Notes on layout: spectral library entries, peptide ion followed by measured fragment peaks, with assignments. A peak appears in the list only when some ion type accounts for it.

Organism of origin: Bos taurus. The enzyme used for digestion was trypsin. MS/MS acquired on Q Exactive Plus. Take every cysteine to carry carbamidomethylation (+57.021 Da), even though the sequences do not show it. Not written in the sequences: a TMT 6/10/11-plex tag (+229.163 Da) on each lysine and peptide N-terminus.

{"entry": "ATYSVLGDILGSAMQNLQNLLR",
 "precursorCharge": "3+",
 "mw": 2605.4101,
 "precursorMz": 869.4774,
 "mz_array": [1036.552, 751.415, 1344.694, 652.346, 1129.603, 998.576, 286.140, 515.331, 864.500, 288.202, 136.075, 175.118, 1149.634, 402.255, 1327.663],
 "intensity_array": [100.0, 57.3, 26.2, 26.0, 25.1, 23.4, 19.6, 17.2, 16.0, 15.9, 15.5, 15.5, 14.4, 13.2, 12.0],
 "label": ["b8", "b5", "y12", "b4", "y9", "y8", "int LGD", "y4", "b6", "y2", "imm Y", "y1", "b9", "b2", "y12-NH3"]}
ID confidence: 0.99

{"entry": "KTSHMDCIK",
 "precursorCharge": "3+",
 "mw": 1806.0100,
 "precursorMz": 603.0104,
 "mz_array": [110.071, 230.170, 376.275, 579.820, 456.786, 649.389, 764.419, 895.465, 659.837, 388.254, 344.742, 489.360, 522.307],
 "intensity_array": [100.0, 50.5, 21.9, 11.5, 9.3, 7.3, 6.3, 5.4, 4.1, 3.4, 2.5, 2.5, 2.3],
 "label": ["imm H", "intact tag", "y1", "b6 2+", "b4 2+", "y3", "y4", "y5", "b7 2+", "b3 2+", "b2 2+", "y2", "b5 2+"]}
ID confidence: 0.99